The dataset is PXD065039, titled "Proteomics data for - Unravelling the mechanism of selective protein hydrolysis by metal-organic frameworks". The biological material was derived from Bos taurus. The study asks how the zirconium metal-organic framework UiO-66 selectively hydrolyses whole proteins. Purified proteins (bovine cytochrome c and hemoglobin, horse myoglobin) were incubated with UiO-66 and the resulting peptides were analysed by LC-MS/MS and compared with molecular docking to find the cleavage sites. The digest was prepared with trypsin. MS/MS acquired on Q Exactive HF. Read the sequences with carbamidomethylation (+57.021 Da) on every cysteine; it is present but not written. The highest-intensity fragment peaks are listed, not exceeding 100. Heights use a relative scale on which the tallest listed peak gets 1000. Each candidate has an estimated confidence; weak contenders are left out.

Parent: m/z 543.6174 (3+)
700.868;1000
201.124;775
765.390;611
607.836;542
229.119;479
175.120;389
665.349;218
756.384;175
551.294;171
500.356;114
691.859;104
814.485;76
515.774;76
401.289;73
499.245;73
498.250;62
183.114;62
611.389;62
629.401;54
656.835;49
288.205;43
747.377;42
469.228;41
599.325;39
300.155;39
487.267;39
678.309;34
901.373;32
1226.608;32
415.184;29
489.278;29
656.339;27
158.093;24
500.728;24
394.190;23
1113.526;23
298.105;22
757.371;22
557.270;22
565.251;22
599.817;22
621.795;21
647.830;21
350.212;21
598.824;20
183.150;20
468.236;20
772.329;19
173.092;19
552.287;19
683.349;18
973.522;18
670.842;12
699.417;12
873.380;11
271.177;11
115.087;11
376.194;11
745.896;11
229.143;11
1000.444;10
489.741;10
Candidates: no reliable match